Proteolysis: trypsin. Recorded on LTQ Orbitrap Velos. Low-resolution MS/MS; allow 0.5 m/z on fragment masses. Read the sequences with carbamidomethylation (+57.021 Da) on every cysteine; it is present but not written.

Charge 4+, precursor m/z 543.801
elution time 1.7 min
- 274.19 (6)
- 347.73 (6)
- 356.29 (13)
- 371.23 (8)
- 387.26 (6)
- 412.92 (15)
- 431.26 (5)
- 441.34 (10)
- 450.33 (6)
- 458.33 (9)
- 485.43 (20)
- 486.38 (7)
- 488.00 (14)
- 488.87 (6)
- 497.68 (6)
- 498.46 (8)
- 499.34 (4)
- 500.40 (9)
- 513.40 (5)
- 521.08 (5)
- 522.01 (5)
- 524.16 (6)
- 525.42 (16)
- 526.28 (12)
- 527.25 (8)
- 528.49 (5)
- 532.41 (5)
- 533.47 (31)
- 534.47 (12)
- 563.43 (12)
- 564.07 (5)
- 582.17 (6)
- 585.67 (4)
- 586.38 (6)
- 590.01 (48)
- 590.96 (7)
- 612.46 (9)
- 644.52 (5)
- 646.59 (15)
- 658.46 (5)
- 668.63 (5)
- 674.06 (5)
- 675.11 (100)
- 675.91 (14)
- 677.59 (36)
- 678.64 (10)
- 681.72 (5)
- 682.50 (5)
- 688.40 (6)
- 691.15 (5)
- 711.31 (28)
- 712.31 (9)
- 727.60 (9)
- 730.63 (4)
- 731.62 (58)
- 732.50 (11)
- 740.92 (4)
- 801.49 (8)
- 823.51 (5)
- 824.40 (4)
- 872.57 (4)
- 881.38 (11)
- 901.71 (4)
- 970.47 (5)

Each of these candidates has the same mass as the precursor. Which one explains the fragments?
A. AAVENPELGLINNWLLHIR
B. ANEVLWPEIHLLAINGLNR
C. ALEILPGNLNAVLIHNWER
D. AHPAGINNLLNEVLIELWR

A, AAVENPELGLINNWLLHIR. Ion matches (b and y): 19 for A, 4 for B, 6 for C and 2 for D.

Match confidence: high, 99%
Ions assigned: b4 371.23; b8++ 412.92; b9++ 441.34; b5 485.43; b5 iso1 486.38; y8++ 533.47; y14+++ 563.43; b6 582.17; y9++ 590.01; y10++ 646.59; y11++ 675.11; y17+++ 677.59; b7 711.31; b7 iso1 712.31; y12++ 731.62; b9 881.38; y15++ 901.71